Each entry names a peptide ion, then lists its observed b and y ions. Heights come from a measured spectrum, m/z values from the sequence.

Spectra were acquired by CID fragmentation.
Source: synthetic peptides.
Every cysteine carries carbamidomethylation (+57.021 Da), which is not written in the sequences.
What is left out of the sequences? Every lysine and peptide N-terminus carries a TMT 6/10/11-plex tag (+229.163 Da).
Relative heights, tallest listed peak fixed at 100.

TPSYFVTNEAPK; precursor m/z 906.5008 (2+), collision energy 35
331.22 22 (b(1)+)
376.28 23 (y(1)+)
473.33 100 (y(2)+)
515.30 6 (b(3)+)
544.37 34 (y(3)+)
649.35 1 (y(9)++)
673.41 10 (y(4)+)
678.37 17 (b(4)+)
741.40 10 (y(11)++)
787.45 15 (y(5)+)
825.43 25 (b(5)+)
888.50 36 (y(6)+)
924.50 19 (b(6)+)
987.57 16 (y(7)+)
1025.55 9 (b(7)+)
1134.64 15 (y(8)+)
1139.59 10 (b(8)+)
1268.64 34 (b(9)+)
1297.70 4 (y(9)+)
1339.67 40 (b(10)+)
1384.73 2 (y(10)+)
1436.73 2 (b(11)+)
1481.78 36 (y(11)+)

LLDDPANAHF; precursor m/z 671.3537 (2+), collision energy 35
303.15 11 (y(2)+)
343.25 3 (b(1)+)
374.18 2 (y(3)+)
456.34 3 (b(2)+)
488.23 2 (y(4)+)
500.23 1 (y(9)++)
571.37 19 (b(3)+)
588.81 45 (b(9)++)
656.32 71 (y(6)+)
686.39 100 (b(4)+)
771.34 10 (y(7)+)
854.48 5 (b(6)+)
886.37 1 (y(8)+)
968.53 9 (b(7)+)
999.45 5 (y(9)+)
1039.56 37 (b(8)+)

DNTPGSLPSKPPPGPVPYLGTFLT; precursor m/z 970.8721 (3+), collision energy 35
560.29 2 (b(3)+)
651.37 5 (y(6)+)
714.36 7 (b(5)+)
776.94 12 (b(11)++)
801.39 2 (b(6)+)
902.50 5 (b(14)++)
907.03 5 (y(15)++)
911.49 26 (y(8)+)
914.48 21 (b(7)+)
999.07 40 (y(17)++)
1000.56 100 (b(16)++)
1055.61 5 (y(18)++)
1098.56 2 (b(9)+)
1130.62 40 (b(18)++)
1176.16 7 (y(21)++)
1187.16 36 (b(19)++)
1215.68 7 (b(20)++)
1266.20 17 (b(21)++)
1339.73 10 (b(22)++)
1455.79 69 (y(14)+)

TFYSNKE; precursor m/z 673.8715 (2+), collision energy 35
331.22 10 (b(1)+)
478.29 12 (b(2)+)
505.32 6 (y(2)+)
508.77 9 (y(6)++)
600.34 42 (b(6)++)
619.36 24 (y(3)+)
641.35 100 (b(3)+)
706.39 17 (y(4)+)
728.38 5 (b(4)+)
842.42 5 (b(5)+)
869.46 20 (y(5)+)
1016.53 22 (y(6)+)

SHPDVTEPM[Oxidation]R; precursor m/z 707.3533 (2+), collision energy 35
317.20 11 (b(1)+)
419.21 25 (y(3)+)
454.26 28 (b(2)+)
546.78 2 (b(8)++)
548.25 2 (y(4)+)
549.26 4 (y(9)++)
620.30 2 (b(9)++)
649.30 3 (y(5)+)
666.34 100 (b(4)+)
748.37 42 (y(6)+)
765.41 6 (b(5)+)
863.39 2 (y(7)+)
866.46 3 (b(6)+)
960.45 37 (y(8)+)
995.50 59 (b(7)+)
1097.50 8 (y(9)+)
1239.59 3 (b(9)+)

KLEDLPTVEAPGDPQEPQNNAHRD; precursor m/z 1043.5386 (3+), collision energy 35
415.28 2 (b(3)++)
427.20 5 (y(3)+)
472.79 33 (b(4)++)
476.22 1 (y(8)++)
498.24 7 (y(4)+)
529.34 11 (b(5)++)
540.74 2 (y(9)++)
577.86 7 (b(6)++)
587.43 6 (b(1)+)
612.28 4 (y(5)+)
628.39 13 (b(7)++)
653.30 58 (y(11)++)
677.92 19 (b(8)++)
700.51 2 (b(2)+)
710.81 3 (y(12)++)
726.33 8 (y(6)+)
739.32 2 (y(13)++)
742.44 69 (b(9)++)
777.96 87 (b(10)++)
787.85 32 (y(14)++)
823.37 16 (y(15)++)
826.49 2 (b(11)++)
829.55 5 (b(3)+)
854.39 5 (y(7)+)
887.89 2 (y(16)++)
912.51 100 (b(13)++)
937.42 3 (y(17)++)
944.58 52 (b(4)+)
951.44 78 (y(8)+)
961.04 6 (b(14)++)
987.95 2 (y(18)++)
1025.07 9 (b(15)++)
1057.67 24 (b(5)+)
1080.48 13 (y(9)+)
1089.59 16 (b(16)++)
1093.02 21 (y(20)++)
1150.53 1 (y(21)++)
1154.72 1 (b(6)+)
1202.14 3 (b(18)++)
1208.54 1 (y(10)+)
1255.77 4 (b(7)+)
1259.17 2 (b(19)++)
1271.59 3 (y(23)++)
1305.59 83 (y(11)+)
1316.19 1 (b(20)++)
1351.71 3 (b(21)++)
1354.83 8 (b(8)+)
1420.62 9 (y(12)+)
1477.64 5 (y(13)+)
1483.88 19 (b(9)+)
1554.91 30 (b(10)+)
1574.69 28 (y(14)+)
1645.73 5 (y(15)+)
1708.99 2 (b(12)+)
1774.77 3 (y(16)+)
1824.02 37 (b(13)+)

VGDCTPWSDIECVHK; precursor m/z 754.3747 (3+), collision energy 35
257.17 14 (y(2)++)
306.71 4 (y(3)++)
329.24 4 (b(1)+)
376.28 49 (y(1)+)
386.26 18 (b(2)+)
451.24 9 (y(5)++)
501.29 32 (b(3)+)
507.78 39 (y(6)++)
513.33 100 (y(2)+)
565.30 6 (y(7)++)
608.81 14 (y(8)++)
612.40 22 (y(3)+)
661.32 11 (b(4)+)
701.85 3 (y(9)++)
762.37 58 (b(5)+)
772.43 27 (y(4)+)
800.90 2 (y(11)++)
859.42 3 (b(6)+)
880.92 24 (y(12)++)
901.48 32 (y(5)+)
943.42 20 (b(14)++)
966.94 10 (y(14)++)
1014.56 5 (y(6)+)
1045.50 17 (b(7)+)
1129.59 5 (y(7)+)
1132.53 9 (b(8)+)
1216.62 8 (y(8)+)
1247.56 46 (b(9)+)
1360.64 11 (b(10)+)
1402.70 1 (y(9)+)
1489.68 12 (b(11)+)
1499.75 2 (y(10)+)
1649.71 4 (b(12)+)
1748.78 8 (b(13)+)

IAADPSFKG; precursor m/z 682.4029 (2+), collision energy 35
343.25 13 (b(1)+)
414.29 11 (b(2)+)
433.30 5 (y(2)+)
485.33 9 (b(3)+)
580.37 4 (y(3)+)
600.36 100 (b(4)+)
644.89 1 (b(8)++)
667.40 3 (y(4)+)
764.45 91 (y(5)+)
879.48 4 (y(6)+)
950.51 3 (y(7)+)
1021.55 5 (y(8)+)

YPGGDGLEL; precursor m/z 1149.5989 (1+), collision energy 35
393.23 19 (b(1)+)
490.29 2 (b(2)+)
547.31 4 (b(3)+)
603.30 2 (y(6)+)
604.33 4 (b(4)+)
719.36 100 (b(5)+)
757.37 98 (y(8)+)
776.38 6 (b(6)+)
889.46 21 (b(7)+)
1018.50 46 (b(8)+)

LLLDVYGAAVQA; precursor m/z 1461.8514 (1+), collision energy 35
456.34 3 (b(2)+)
569.42 5 (b(3)+)
684.45 39 (b(4)+)
783.52 31 (b(5)+)
946.58 34 (b(6)+)
1003.60 25 (b(7)+)
1074.64 58 (b(8)+)
1145.68 87 (b(9)+)
1244.75 100 (b(10)+)
1372.80 49 (b(11)+)

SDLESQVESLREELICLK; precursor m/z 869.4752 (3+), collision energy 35
317.20 3 (b(1)+)
376.28 19 (y(1)+)
432.23 41 (b(2)+)
489.36 13 (y(2)+)
545.31 10 (b(3)+)
645.38 5 (y(8)++)
649.39 39 (y(3)+)
674.36 30 (b(4)+)
701.92 4 (y(9)++)
737.39 19 (b(11)++)
745.43 35 (y(10)++)
761.39 8 (b(5)+)
762.47 25 (y(4)+)
801.91 11 (b(12)++)
809.96 6 (y(11)++)
859.49 3 (y(12)++)
875.56 20 (y(5)+)
889.45 20 (b(6)+)
922.98 23 (b(14)++)
967.03 57 (y(14)++)
979.52 10 (b(15)++)
988.51 18 (b(7)+)
1004.60 13 (y(6)+)
1031.56 18 (y(15)++)
1059.53 22 (b(16)++)
1088.10 100 (y(16)++)
1116.07 10 (b(17)++)
1117.56 38 (b(8)+)
1133.64 15 (y(7)+)
1145.61 18 (y(17)++)
1204.59 6 (b(9)+)
1289.74 1 (y(8)+)
1317.67 4 (b(10)+)
1489.86 3 (y(10)+)
1958.03 3 (b(15)+)